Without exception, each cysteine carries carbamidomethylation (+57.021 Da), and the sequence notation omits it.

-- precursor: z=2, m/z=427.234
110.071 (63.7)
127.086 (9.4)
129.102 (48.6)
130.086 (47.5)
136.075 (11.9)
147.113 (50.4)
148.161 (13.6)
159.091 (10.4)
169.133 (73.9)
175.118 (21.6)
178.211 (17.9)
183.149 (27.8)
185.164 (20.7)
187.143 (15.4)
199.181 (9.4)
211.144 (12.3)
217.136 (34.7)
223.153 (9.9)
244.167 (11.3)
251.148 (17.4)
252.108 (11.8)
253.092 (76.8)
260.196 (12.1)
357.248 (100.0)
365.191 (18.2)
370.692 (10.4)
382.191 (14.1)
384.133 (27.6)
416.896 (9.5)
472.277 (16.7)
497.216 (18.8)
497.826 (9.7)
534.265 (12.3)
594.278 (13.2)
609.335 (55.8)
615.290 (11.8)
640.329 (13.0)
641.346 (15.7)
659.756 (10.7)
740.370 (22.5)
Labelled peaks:
147.113	y1
260.196	y2
357.248	y3
472.277	y4
609.335	y5
740.370	y6
370.692	y6 2+
382.191	b3
497.216	b4
594.278	b5
129.102	y1-H2O
130.086	y1-NH3
217.136	a2
183.149	int(PL-CO)
211.144	int(PL)
253.092	int(HD)
384.133	int(MHD)
110.071	H immonium
Suggested sequence: LMHDPLK (0.99)
PTMs: none
Calculated monoisotopic mass: 852.4528 Da
Bond coverage: 6 of 6

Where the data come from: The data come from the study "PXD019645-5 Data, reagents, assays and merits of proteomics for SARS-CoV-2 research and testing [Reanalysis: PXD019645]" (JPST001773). The sample was digested using trypsin. Tandem mass spectra were obtained on Orbitrap Fusion Lumos.